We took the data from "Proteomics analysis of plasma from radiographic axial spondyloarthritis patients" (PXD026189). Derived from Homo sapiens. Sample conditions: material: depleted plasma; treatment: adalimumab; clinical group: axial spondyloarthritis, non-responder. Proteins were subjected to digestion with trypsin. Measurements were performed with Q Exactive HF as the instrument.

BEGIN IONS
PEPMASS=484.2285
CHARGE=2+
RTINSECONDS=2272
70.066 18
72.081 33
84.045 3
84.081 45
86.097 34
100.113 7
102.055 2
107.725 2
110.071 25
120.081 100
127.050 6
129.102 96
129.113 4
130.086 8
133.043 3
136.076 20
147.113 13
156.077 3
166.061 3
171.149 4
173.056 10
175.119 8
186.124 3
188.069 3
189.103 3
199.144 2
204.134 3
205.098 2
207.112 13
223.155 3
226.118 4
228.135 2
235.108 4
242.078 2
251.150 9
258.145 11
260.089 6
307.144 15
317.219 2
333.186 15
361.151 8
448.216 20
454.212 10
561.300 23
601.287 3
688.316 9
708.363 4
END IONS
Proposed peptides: {"GDSFLDGTR": 0.99}
PTMs: none
Chemical formula: C40H62N12O16
Calculated mass: 966.4407 Da
Mass error: +1.8 ppm
Explained intensity: 36%
From protein: A disintegrin and metalloproteinase with thrombospondin motifs 13 (ADAMTS13, Q76LX8)
Taxon: Homo sapiens
Precursor neutral mass: 966.442 Da
Residues the ladder does not order: G1-D2, G7-T8
Peak annotations: [(120.081, "imm(F)"), (86.097, "imm(L/I)"), (561.300, "y5"), (448.216, "y4"), (333.186, "y3"), (173.056, "b2"), (175.119, "y1"), (260.089, "b3"), (708.363, "y6"), (129.113, "imm(R)"), (242.078, "b3-H2O")]